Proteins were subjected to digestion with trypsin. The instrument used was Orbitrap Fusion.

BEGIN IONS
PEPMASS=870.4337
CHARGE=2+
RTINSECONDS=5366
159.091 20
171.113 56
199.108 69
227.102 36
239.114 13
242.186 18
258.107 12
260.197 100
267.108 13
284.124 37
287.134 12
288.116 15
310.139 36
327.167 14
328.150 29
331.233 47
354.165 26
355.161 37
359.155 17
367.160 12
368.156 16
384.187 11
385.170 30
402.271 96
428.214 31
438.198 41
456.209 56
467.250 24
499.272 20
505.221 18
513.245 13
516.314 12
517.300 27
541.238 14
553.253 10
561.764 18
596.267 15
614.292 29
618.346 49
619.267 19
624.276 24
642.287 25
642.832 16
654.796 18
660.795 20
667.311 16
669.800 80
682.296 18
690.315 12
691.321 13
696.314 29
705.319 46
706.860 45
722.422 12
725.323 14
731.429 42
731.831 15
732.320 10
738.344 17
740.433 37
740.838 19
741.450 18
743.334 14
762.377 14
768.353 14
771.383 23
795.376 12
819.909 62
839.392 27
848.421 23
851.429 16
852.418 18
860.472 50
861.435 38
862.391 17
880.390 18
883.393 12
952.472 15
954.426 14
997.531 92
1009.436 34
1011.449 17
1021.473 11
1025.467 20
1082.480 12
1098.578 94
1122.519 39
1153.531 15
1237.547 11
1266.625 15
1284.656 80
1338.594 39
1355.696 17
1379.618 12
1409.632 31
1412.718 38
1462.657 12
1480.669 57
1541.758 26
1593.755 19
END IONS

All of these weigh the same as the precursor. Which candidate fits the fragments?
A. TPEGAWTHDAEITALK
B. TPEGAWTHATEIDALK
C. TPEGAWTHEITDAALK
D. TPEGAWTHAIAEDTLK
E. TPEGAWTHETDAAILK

Pick C, TPEGAWTHEITDAALK.

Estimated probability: 99%
Matched peaks:
159.091,W immonium
171.113,a2
199.108,b2
227.102,internal-PE
239.114,internal-TH
242.186,y2-H2O
258.107,internal-EGA
260.197,y2
267.108,internal-HE
284.124,internal-PEG
288.116,internal-TDA
310.139,b3-H2O
328.150,b3
331.233,y3
355.161,internal-PEGA
359.155,internal-TDAA
367.160,b4-H2O
368.156,internal-THE
385.170,b4
402.271,y4
428.214,a5
438.198,b5-H2O
456.209,b5
499.272,y9++
505.221,b9++
517.300,y5
541.238,internal-PEGAW
561.764,b10++
614.292,a6
618.346,y6
624.276,b6-H2O
642.287,b6
642.832,y11++
660.795,b12-H2O++
669.800,b12++
696.314,b13-H2O++
705.319,b13++
706.860,y13++
725.323,b7-H2O
731.429,y7
731.831,b14-H2O++
740.838,b14++
743.334,b7
762.377,y14-H2O++
771.383,y14++
819.909,y15++
860.472,y8
861.435,precursor-H2O++
862.391,b8-H2O
880.390,b8
997.531,y9
1009.436,b9
1098.578,y10
1122.519,b10
1284.656,y11
1338.594,b12
1355.696,y12
1409.632,b13
1412.718,y13
1462.657,b14-H2O
1480.669,b14
1541.758,y14
1593.755,b15